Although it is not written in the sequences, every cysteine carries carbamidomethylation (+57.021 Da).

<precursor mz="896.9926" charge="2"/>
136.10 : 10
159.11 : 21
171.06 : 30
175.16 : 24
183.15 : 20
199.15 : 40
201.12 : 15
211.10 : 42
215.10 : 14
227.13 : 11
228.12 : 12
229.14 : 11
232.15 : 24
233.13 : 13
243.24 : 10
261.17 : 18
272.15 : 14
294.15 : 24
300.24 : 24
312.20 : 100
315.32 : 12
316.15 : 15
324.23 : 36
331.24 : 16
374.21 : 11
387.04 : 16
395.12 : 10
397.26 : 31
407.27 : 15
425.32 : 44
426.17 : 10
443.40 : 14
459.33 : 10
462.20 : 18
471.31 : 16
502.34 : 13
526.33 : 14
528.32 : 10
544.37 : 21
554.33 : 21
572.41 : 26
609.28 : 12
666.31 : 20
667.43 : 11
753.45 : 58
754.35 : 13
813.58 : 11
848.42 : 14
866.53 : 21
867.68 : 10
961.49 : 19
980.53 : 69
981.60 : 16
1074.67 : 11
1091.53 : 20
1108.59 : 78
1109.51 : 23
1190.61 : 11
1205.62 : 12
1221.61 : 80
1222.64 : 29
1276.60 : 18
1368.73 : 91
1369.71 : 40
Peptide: TPLLFLQNISGFMVGR
Reliability: 99%
Mods: none
Molecular formula: C83H133N21O21S
Theoretical neutral mass: 1791.9706 Da
Error: +0.0 ppm
Intensity explained: 68%
Bond coverage: 14 of 15
Protein match: Carboxyl transferase domain protein (MSMEG_4717, A0R1D9)
Protein's organism: Mycolicibacterium smegmatis
Measured neutral mass: 1791.971 Da
Order not shown by the fragments: T1-P2
Peak annotations: 171.06 a2; 175.16 y1; 199.15 b2; 215.10 y2-NH3; 232.15 y2; 294.15 b3-H2O; 312.20 b3; 331.24 y3; 397.26 a4; 407.27 b4-H2O; 425.32 b4; 426.17 b4 iso1; 462.20 y4; 544.37 a5; 554.33 b5-H2O; 572.41 b5; 609.28 y5; 666.31 y6; 753.45 y7; 754.35 y7 iso1; 813.58 b7; 866.53 y8; 867.68 y8 iso1; 980.53 y9; 981.60 y9 iso1; 1091.53 y10-NH3; 1108.59 y10; 1109.51 y10 iso1; 1221.61 y11; 1222.64 y11 iso1; 1368.73 y12; 1369.71 y12 iso1

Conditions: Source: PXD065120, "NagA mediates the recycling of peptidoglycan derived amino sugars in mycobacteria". The biological material was derived from Mycolicibacterium smegmatis. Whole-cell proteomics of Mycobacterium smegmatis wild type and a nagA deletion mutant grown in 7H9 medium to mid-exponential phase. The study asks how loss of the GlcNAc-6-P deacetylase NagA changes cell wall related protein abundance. The sample: material: whole cells; medium: Middlebrook 7H9; time: mid-exponential phase (OD600 0.8); genotype: nagA deletion mutant. Digestion: trypsin. Instrument for these spectra: Orbitrap Fusion. Low-resolution MS/MS; allow 0.5 m/z on fragment masses.